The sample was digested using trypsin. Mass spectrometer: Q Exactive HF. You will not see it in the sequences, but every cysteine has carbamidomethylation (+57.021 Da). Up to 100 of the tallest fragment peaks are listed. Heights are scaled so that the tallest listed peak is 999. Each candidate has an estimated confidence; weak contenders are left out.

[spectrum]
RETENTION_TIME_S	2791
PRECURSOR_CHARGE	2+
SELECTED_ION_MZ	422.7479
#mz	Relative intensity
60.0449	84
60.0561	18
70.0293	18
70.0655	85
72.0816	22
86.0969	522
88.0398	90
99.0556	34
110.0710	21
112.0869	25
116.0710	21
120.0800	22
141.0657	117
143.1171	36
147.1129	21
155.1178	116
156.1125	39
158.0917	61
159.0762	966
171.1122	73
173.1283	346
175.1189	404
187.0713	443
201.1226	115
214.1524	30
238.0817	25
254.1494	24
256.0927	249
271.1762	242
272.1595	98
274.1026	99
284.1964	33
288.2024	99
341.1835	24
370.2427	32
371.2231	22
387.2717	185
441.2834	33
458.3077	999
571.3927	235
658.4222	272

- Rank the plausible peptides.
  DASIAVLR
Confidence: secure, 99%

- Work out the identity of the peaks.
  imm(S) (60.0449); imm(V) (72.0816); imm(L/I) (86.0969); a1 (88.0398); imm(R-NH3) (112.0869); internal AV-CO (143.1171); y1-NH3 (158.0917); a2 (159.0762); internal AV (171.1122); internal SI-CO (173.1283); y1 (175.1189); b2 (187.0713); internal SI (201.1226); internal ASI-H2O (254.1494); b3-H2O (256.0927); y2-NH3 (271.1762); internal ASI (272.1595); b3 (274.1026); internal IAV (284.1964); y2 (288.2024); y3-NH3 (370.2427); y3 (387.2717); y4-NH3 (441.2834); y4 (458.3077); y5 (571.3927); y6 (658.4222)